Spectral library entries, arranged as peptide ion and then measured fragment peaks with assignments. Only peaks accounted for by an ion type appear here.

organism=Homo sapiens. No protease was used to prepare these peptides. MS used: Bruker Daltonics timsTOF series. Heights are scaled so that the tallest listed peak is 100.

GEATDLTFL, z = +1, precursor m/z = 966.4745
688.310 <100> <b7+>
670.296 <94> <b7-H2O+>
587.265 <65> <b6+>
817.371 <54> <b8-H2O+>
456.170 <43> <b5-H2O+>
569.251 <36> <b6-H2O+>
559.262 <32> <a6+>
474.179 <24> <b5+>
835.367 <23> <b8+>
341.138 <23> <b4-H2O+>
359.154 <19> <b4+>
475.287 <16> <y4-H2O+>
948.457 <15> <precursor-H2O+>
660.310 <15> <a7+>
807.384 <14> <a8+>
288.112 <13> <internal ATD>
590.310 <12> <y5-H2O+>
258.107 <12> <b3+>
417.161 <12> <internal EATD>
431.217 <11> <internal TDLT>
401.194 <9> <internal ATDL>
302.135 <8> <internal EAT>
279.165 <6> <y2+>
762.410 <5> <y7-H2O+>
How sure: very strong, 99%

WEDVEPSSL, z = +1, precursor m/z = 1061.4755
403.212 <100> <y4+>
659.262 <92> <b5+>
530.220 <37> <b4+>
631.268 <33> <a5+>
532.255 <28> <y5+>
431.150 <23> <b3+>
930.379 <22> <b8+>
1043.459 <22> <precursor-H2O+>
473.188 <20> <internal EDVE>
502.223 <20> <a4+>
756.318 <17> <b6+>
641.235 <16> <b5-H2O+>
843.347 <15> <b7+>
912.368 <12> <b8-H2O+>
316.125 <12> <b2+>
385.202 <9> <y4-H2O+>
514.239 <8> <y5-H2O+>
344.139 <7> <internal EDV>
746.362 <7> <y7+>
815.341 <5> <a7+>
728.309 <5> <a6+>
902.376 <4> <a8+>
512.204 <3> <b4-H2O+>
632.282 <3> <a5+ 13C>
306.156 <3> <y3+>
288.132 <2> <a2+>
825.330 <2> <b7-H2O+>
How sure: very strong, 99%

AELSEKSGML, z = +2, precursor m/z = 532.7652
751.359 <100> <y7+>
864.444 <72> <y8+>
664.329 <29> <y6+>
535.290 <18> <y5+>
733.350 <14> <y7-H2O+>
933.431 <11> <b9+>
802.385 <7> <b8+>
784.378 <5> <b8-H2O+>
975.471 <5> <y9-H2O+>
530.256 <3> <b5+>
432.721 <3> <y8++>
512.231 <3> <b5-H2O+>
846.430 <3> <y8-H2O+>
646.309 <3> <y6-H2O+>
993.504 <2> <y9+>
658.322 <2> <b6+>
345.173 <1> <internal SEK>
How sure: very strong, 99%